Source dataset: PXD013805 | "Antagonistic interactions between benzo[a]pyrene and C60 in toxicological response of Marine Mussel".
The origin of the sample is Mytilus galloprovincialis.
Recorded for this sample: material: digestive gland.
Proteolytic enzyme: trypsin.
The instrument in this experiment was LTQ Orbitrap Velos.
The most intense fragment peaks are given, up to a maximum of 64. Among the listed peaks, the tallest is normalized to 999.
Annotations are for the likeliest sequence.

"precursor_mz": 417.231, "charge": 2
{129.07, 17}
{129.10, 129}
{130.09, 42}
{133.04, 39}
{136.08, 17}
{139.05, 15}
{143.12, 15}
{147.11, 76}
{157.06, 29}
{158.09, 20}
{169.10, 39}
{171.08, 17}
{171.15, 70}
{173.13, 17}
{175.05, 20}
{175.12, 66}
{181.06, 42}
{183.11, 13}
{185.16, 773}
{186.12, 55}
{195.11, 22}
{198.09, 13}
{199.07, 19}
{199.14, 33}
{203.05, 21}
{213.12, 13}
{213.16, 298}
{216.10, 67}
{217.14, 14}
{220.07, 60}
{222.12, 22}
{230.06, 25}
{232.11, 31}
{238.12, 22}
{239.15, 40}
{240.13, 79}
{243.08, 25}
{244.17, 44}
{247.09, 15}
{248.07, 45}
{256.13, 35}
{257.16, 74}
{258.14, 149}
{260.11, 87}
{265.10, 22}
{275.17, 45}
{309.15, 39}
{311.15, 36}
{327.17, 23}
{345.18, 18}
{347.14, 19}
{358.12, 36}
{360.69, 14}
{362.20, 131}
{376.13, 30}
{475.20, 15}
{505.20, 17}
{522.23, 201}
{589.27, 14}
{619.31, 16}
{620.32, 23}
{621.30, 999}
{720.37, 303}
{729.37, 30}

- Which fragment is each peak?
  147.11 = y1 +K, 275.17 = y2 +Q, 362.20 = y3 +S, 522.23 = y4 +C(cam), 621.30 = y5 +V, 311.15 = y5(2+), 720.37 = y6 +V, 360.69 = y6(2+), 213.16 = b2 +IV, 129.10 = y1-18, 130.09 = y1-17, 257.16 = y2-18, 258.14 = y2-17, 345.18 = y3-17, 505.20 = y4-17, 185.16 = a2, 171.15 = int VV-28, 198.09 = int SQ-18, 199.14 = int VV, 216.10 = int SQ, 220.07 = int C(cam)S-28, 230.06 = int C(cam)S-18, 232.11 = int VC(cam)-28, 248.07 = int C(cam)S, 260.11 = int VC(cam), 347.14 = int VC(cam)S, 358.12 = int C(cam)SQ-18, 376.13 = int C(cam)SQ, 475.20 = int VC(cam)SQ, 133.04 = Imm-C(cam)

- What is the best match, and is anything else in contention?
  IVVC(cam)SQK
Posterior probability: 0.99

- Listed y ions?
  y1, y2, y3, y4, y5 and y6.